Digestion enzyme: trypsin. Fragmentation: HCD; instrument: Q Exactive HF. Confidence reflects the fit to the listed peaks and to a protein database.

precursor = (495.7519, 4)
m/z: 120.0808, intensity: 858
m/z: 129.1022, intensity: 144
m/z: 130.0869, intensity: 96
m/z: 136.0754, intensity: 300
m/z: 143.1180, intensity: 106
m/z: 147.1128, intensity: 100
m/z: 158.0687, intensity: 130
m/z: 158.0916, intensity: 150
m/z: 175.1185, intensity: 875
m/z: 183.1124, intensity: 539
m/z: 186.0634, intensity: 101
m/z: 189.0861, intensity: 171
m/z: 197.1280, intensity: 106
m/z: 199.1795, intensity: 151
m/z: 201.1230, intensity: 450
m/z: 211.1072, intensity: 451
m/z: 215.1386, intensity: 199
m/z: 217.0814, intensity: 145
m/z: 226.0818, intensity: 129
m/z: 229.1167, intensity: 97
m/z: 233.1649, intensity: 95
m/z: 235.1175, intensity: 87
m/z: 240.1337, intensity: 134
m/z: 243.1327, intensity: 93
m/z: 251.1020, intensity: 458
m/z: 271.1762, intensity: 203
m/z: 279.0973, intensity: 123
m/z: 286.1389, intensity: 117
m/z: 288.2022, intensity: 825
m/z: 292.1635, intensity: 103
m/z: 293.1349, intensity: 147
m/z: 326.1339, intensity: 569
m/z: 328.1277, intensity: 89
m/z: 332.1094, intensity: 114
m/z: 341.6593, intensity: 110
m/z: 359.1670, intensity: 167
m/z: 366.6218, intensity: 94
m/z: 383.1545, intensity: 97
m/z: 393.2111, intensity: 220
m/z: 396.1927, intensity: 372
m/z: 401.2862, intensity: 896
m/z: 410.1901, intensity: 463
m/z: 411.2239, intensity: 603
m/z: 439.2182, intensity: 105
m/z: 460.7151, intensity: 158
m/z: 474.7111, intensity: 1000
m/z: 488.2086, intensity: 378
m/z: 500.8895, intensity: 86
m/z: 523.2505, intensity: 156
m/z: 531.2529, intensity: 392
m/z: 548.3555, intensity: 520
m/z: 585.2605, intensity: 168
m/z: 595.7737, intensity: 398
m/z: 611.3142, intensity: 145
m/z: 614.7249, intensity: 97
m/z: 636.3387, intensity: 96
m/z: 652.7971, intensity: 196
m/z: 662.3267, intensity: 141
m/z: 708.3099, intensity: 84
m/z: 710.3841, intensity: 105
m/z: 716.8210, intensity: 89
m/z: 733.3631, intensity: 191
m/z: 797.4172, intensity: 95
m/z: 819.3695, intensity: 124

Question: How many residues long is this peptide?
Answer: Number of residues: 16.

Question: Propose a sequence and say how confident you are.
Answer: SRDEPPHELENQFILR
Chance of being right: 99%
Lower-ranked matches: nothing close

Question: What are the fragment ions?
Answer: y1 = 175.1185; y2 = 288.2022; y3 = 401.2862; y4 = 548.3555; b3 = 359.1670; b4 = 488.2086; b5 = 585.2605; b5²⁺ = 293.1349; b6²⁺ = 341.6593; b7 = 819.3695; b7²⁺ = 410.1901; b8²⁺ = 474.7111; b9²⁺ = 531.2529; b10²⁺ = 595.7737; b11²⁺ = 652.7971; b12²⁺ = 716.8210; y1-NH3 = 158.0916; y2-NH3 = 271.1762; b12-NH3²⁺ = 708.3099; int. EL-CO = 215.1386; int. PH = 235.1175; int. EL = 243.1327; immonium F = 120.0808

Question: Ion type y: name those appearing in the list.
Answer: y1, y2, y3 and y4.

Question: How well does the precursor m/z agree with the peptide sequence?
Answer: Taking 495.7538 as the calculated m/z, the error equals -3.8 ppm.

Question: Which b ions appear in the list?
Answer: b3, b4, b5, b6, b7, b8, b9, b10, b11 and b12.

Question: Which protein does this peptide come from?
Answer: Taf7l2 (Taf7l2, Q3V063), residues 4 to 19.